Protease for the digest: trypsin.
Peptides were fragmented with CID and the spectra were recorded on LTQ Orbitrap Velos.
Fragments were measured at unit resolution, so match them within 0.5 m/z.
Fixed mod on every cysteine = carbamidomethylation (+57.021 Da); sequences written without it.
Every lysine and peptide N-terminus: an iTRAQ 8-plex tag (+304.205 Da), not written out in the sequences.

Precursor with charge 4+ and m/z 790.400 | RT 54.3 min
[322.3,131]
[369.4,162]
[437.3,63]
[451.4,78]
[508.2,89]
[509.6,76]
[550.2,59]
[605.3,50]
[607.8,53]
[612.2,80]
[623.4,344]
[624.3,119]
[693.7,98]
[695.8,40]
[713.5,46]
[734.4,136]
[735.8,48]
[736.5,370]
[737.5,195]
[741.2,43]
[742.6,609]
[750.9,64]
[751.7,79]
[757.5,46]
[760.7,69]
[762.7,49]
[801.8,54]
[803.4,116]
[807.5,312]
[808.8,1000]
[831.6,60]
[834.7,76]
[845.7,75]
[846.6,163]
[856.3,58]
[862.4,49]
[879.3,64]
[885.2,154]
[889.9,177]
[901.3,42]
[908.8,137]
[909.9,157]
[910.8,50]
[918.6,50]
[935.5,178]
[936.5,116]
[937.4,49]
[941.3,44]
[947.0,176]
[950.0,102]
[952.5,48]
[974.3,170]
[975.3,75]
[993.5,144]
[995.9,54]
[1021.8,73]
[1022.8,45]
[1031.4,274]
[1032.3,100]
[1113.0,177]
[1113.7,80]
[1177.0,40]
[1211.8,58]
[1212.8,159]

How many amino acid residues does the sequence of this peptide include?
The peptide has 22 residues.

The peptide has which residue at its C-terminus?
Arginine, i.e. R.

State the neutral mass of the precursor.
It is 3157.571 Da, since (m/z − 1.00728) × 4 gives that value.

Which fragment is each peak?
322.3,y2 +FR
437.3,y3 +D
508.2,y4 +A
623.4,y5 +D
736.5,y6 +L
807.5,y7 +A
935.5,y8 +Q
735.8,y12++
1211.8,y21++
369.4,b1++ +K
834.7,b2 +P
612.2,b6++
693.7,b7++ +Y
909.9,b11++
974.3,b12++ +E
1031.4,b13++ +N
1113.0,b14++ +Y
605.3,y5-H2O
624.3,y5 M+1
936.5,y8 M+1

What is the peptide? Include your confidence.
KPALGFYDTSEENYQALDADFR (confident, 99%)

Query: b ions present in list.
b1, b2, b6, b7, b11, b12, b13 and b14.

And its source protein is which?
Cell division cycle 5-like protein (Cdc5l, O08837, Rattus norvegicus), residues 219 to 240.

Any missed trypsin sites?
Missed cleavages: none.

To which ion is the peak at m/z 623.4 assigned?
m/z 623.4, ion y5, the last 5 residues (DADFR), charge 1+.